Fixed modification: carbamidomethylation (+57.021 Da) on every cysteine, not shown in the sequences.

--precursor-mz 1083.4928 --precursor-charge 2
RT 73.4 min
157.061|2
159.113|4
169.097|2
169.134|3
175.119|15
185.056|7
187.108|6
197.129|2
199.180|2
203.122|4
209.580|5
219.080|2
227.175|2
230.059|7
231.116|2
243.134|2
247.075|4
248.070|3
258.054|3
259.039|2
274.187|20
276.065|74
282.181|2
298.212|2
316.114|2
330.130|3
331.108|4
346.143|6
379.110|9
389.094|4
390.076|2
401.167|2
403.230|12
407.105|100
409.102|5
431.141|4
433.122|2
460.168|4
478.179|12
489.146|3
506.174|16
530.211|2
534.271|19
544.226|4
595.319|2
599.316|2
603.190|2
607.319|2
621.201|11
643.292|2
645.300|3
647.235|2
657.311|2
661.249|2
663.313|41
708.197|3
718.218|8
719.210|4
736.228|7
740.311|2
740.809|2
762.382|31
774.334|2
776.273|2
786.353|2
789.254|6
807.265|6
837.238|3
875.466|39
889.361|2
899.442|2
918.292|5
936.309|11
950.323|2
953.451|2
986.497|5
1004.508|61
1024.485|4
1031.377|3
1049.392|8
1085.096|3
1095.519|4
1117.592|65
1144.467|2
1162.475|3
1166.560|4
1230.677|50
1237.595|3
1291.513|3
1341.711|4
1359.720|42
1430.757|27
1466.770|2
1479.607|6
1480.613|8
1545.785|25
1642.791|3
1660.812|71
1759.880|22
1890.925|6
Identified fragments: 175.119 is y(1), 199.180 is int(LL-CO), 203.122 is int(MV-CO), 219.080 is int(DM-CO), 227.175 is int(LL), 231.116 is int(MV), 243.134 is int(EL), 247.075 is int(DM), 248.070 is a(2), 258.054 is b(2)-H2O, 274.187 is y(2), 276.065 is b(2), 316.114 is int(DAE), 330.130 is int(VDD), 346.143 is int(DMV), 379.110 is a(3), 389.094 is b(3)-H2O, 401.167 is int(VDDA), 403.230 is y(3), 407.105 is b(3), 431.141 is int(DDAE), 478.179 is a(4), 506.174 is b(4), 534.271 is y(4), 603.190 is b(5)-H2O, 621.201 is b(5), 645.300 is y(5)-H2O, 663.313 is y(5), 718.218 is b(6)-H2O, 736.228 is b(6), 762.382 is y(6), 789.254 is b(7)-H2O, 807.265 is b(7), 875.466 is y(7), 918.292 is b(8)-H2O, 936.309 is b(8), 986.497 is y(8)-H2O, 1004.508 is y(8), 1031.377 is b(9)-H2O, 1049.392 is b(9), 1117.592 is y(9), 1144.467 is b(10)-H2O, 1162.475 is b(10), 1230.677 is y(10), 1291.513 is b(11), 1341.711 is y(11)-H2O, 1359.720 is y(11), 1430.757 is y(12), 1545.785 is y(13), 1642.791 is y(14)-H2O, 1660.812 is y(14), 1759.880 is y(15), 1890.925 is y(16)
Likeliest peptide: CDMVDDAELLELVEMEVR, 99%
PTMs: only the fixed ones | Theoretical neutral mass: 2164.9690 Da | Precursor mass error: +0.9 ppm | Share of listed intensity explained: 86% | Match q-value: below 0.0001 | Protein match: Elongation factor Tu (tuf1, Q0K5Z9) | Taxon: Cupriavidus necator | Order not fixed by the main ion series: C1-D2

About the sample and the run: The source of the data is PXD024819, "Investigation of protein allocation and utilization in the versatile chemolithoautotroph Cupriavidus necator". Material from Cupriavidus necator H16 was analysed. Conditions of this sample: strain: H16 (DSM 428); genome: GCA_000009285.2; material: whole cells; setting: chemostat steady state; medium: minimal medium, ammonium limitation (fructose carbon source); dilution rate: 0.25 per hour. The enzyme used for digestion was trypsin. Mass spectrometer Q Exactive HF, fragmentation HCD.